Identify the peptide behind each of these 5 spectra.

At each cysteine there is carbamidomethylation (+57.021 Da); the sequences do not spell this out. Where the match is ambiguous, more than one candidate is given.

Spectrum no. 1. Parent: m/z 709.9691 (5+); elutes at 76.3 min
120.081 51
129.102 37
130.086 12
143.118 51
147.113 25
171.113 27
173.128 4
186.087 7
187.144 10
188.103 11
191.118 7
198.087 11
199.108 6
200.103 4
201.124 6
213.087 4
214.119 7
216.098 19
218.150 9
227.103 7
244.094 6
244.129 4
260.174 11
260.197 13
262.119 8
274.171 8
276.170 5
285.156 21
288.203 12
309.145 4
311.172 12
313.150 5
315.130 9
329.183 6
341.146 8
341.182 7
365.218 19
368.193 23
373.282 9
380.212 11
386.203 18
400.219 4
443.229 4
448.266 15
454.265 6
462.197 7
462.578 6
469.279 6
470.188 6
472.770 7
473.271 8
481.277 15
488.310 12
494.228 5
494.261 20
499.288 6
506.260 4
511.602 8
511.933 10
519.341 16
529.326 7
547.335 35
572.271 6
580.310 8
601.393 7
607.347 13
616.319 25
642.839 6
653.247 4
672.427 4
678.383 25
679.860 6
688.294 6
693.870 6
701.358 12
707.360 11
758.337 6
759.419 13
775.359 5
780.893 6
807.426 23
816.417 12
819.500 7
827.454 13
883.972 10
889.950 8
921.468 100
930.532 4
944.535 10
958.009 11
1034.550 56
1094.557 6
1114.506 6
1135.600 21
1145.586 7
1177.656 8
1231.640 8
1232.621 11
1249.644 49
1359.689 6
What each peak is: 147.113: y1 +K | 260.197: y2 +I | 373.282: y3 +I | 187.144: y3++ | 488.310: y4 +D | 601.393: y5 +I | 672.427: y6 +A | 819.500: y7 +F | 1177.656: y10 +DKD | 883.972: y15++ | 448.266: b3 +RYK | 547.335: b4 +V | 274.171: b4++ | 759.419: b6 +PD | 380.212: b6++ | 944.535: b8 +GK | 472.770: b8++ | 642.839: b11++ +PEN | 707.360: b12++ +E | 780.893: b13++ +F | 816.417: b14++ +A | 889.950: b15++ +F | 129.102: y1-H2O | 130.086: y1-NH3 | 529.326: b4-H2O | 519.341: a4 | 315.130: NAE internal | 341.146: PEN internal | 462.197: NEFA internal | 470.188: PENE internal | 688.294: PENEFA internal | 120.081: imm(F) | 473.271: b8++ iso1
Putative peptide: RYKVPDGKPENEFAFNAEFKDKDFAIDIIK picked at isotope +1
Assignment confidence: probable, 90%

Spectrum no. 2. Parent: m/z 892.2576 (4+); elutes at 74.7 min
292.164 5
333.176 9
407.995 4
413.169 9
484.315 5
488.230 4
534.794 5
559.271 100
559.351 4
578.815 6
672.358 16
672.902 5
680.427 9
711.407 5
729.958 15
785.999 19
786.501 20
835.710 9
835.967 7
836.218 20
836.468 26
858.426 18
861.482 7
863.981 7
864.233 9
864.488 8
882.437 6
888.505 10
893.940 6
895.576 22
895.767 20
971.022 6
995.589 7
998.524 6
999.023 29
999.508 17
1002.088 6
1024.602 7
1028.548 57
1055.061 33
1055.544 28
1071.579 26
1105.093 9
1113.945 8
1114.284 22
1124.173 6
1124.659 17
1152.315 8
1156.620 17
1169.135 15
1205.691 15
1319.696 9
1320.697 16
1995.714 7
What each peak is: 333.176: y3 +GEK | 559.271: y5 +PE | 672.358: y6 +I | 858.426: y7 +W | 1028.548: y9 +GL | 1156.620: y10 +K | 578.815: y10++ | 1319.696: y11 +Y | 998.524: y19++ | 1055.061: y20++ +L | 1113.945: y30+++ | 835.710: y30++++ | 863.981: y31++++ +L | 484.315: b4 | 861.482: b7 +TEF | 785.999: b13++ | 995.589: b18++ | 1124.173: b21++ +GTV | 1205.691: b22++ +Y | 292.164: YK internal | 413.169: PEGE internal | 786.501: b13++ iso1 | 835.967: y30++++ iso1 | 836.218: y30++++ iso2 | 836.468: y30++++ iso3 | 864.233: y31++++ iso1 | 864.488: y31++++ iso2 | 1114.284: y30+++ iso1
Putative peptide: ILKETEFKKIKVLGSGAFGTVYKGLWIPEGEK
Assignment confidence: probable, 90%

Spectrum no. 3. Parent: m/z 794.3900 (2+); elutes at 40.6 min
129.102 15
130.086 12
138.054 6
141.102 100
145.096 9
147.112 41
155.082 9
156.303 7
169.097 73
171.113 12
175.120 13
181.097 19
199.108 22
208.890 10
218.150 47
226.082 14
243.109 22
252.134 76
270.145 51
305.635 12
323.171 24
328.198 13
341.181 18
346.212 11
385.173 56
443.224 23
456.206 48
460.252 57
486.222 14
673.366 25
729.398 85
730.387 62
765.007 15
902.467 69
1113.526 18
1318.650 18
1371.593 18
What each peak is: 147.112: y1 +K | 218.150: y2 +A | 346.212: y3 +Q | 460.252: y4 +N | 673.366: y6 +NV | 902.467: y8 +TQ | 169.097: b2 +AP | 270.145: b3 +T | 341.181: b4 +A | 456.206: b5 +D | 129.102: y1-H2O | 130.086: y1-NH3 | 328.198: y3-H2O | 443.224: y4-NH3 | 252.134: b3-H2O | 323.171: b4-H2O | 141.102: a2 | 171.113: PT-CO internal | 181.097: PT-H2O internal | 199.108: PT internal | 243.109: QN internal | 385.173: PTAD internal | 486.222: PTADT internal
Putative peptide: APTADTQTQNVNQAK picked at isotope +1
Assignment confidence: probable, 90%

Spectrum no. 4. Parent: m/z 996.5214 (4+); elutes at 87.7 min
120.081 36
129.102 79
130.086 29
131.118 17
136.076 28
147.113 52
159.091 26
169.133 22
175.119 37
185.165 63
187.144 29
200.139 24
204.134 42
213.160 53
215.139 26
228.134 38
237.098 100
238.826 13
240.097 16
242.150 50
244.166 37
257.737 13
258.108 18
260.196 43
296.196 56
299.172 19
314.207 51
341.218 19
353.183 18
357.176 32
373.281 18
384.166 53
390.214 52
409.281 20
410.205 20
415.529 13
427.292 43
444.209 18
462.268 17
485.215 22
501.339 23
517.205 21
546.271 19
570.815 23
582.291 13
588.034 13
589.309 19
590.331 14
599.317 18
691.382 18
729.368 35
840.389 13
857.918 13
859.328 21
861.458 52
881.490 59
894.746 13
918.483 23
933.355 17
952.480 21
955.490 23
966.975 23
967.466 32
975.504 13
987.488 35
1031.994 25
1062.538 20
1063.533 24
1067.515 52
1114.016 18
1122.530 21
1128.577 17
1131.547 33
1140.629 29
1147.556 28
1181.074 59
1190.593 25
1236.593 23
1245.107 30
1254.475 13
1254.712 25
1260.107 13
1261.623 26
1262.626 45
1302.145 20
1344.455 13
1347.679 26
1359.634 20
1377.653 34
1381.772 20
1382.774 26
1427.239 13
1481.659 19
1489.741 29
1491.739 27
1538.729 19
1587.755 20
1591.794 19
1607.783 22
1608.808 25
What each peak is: 147.113: y1 +K | 260.196: y2 +I | 373.281: y3 +L | 187.144: y3++ | 501.339: y4 +Q | 1190.593: y9 | 1261.623: y10 +A | 1489.741: y12 +LD | 967.466: y16++ | 1031.994: y17++ +E | 1067.515: y18++ +A | 1131.547: y19++ +Q | 1181.074: y20++ +V | 1245.107: y21++ +Q | 213.160: b2 +LV | 314.207: b3 +T | 427.292: b4 +L | 1140.629: b10 | 570.815: b10++ | 1381.772: b12 +LQ | 691.382: b12++ | 129.102: y1-H2O | 130.086: y1-NH3 | 1359.634: y11-NH3 | 1122.530: y19-H2O++ | 1236.593: y21-NH3++ | 1591.794: y27-H2O++ | 296.196: b3-H2O | 409.281: b4-H2O | 185.165: a2 | 299.172: VQA internal | 341.218: LVQ internal | 357.176: VQE internal | 517.205: CDQL internal | 1382.774: b12 iso1
Putative peptide: LVTLVQEKNDLQLQVQAESEN[Deamidated]LLDAEERCDQLIK
Assignment confidence: probable, 85%
Other candidates: another sequence or form - unlikely, 15%

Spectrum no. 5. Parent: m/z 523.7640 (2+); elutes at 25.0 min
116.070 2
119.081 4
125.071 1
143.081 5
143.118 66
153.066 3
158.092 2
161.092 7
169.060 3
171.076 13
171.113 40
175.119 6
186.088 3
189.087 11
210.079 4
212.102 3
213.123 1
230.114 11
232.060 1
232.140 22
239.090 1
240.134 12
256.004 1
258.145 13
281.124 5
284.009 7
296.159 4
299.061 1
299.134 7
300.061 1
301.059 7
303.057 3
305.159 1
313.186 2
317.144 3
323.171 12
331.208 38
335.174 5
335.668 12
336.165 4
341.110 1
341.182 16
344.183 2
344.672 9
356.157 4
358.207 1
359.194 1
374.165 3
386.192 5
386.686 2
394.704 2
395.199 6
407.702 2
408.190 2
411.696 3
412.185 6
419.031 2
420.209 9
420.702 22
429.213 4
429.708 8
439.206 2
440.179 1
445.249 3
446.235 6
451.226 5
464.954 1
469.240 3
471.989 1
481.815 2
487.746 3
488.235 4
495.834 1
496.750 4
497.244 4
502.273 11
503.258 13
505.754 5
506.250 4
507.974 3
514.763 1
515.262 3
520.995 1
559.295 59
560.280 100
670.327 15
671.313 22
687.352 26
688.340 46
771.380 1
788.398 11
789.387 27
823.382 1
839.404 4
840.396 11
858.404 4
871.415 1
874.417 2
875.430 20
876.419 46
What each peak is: 175.119: y1 +R | 232.140: y2 +G | 331.208: y3 +V | 446.235: y4 +N[Deamidated] | 503.258: y5 +G | 560.280: y6 +G | 688.340: y7 +Q | 344.672: y7++ | 789.387: y8 +T | 395.199: y8++ | 876.419: y9 +S | 171.113: b2 +GL | 258.145: b3 +S | 359.194: b4 +T | 158.092: y1-NH3 | 429.213: y4-NH3 | 671.313: y7-NH3 | 771.380: y8-H2O | 386.192: y8-H2O++ | 386.686: y8-NH3++ | 858.404: y9-H2O | 429.708: y9-H2O++ | 240.134: b3-H2O | 341.182: b4-H2O | 469.240: b5-H2O | 143.118: a2 | 514.763: precursor-H2O++ | 161.092: ST-CO internal | 171.076: ST-H2O internal | 186.088: QG internal | 189.087: ST internal | 212.102: TQ-H2O internal | 230.114: TQ internal | 299.134: STQ-H2O internal | 317.144: STQ internal | 374.165: STQG internal
Putative peptide: GLSTQGGN[Deamidated]VGR
Assignment confidence: confident, 99%

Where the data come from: The specimen is from Homo sapiens. enzyme=trypsin. Fragmentation: HCD.